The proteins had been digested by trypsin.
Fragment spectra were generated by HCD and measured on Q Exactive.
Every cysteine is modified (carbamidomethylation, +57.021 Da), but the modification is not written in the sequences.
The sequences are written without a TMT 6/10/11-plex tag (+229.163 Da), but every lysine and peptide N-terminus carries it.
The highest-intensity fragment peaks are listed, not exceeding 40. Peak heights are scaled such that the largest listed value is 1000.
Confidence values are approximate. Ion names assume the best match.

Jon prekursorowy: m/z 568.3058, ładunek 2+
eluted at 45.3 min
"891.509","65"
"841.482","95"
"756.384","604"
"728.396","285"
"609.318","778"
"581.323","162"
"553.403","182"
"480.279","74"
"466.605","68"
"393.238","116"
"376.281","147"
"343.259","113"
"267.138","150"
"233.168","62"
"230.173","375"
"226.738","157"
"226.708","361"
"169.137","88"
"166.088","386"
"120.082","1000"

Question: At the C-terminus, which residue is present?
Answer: Phenylalanine, F.

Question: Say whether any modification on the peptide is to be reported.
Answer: Modifications to report: none.

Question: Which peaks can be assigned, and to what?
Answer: 166.088 y1; 267.138 y2; 393.238 b1; 480.279 b2; 609.318 b3; 756.384 b4; 581.323 a3; 728.396 a4; 120.082 immonium F; 230.173 intact tag

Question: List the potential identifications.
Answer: YSEFLTF
Match probability: 99%
Other possibilities: none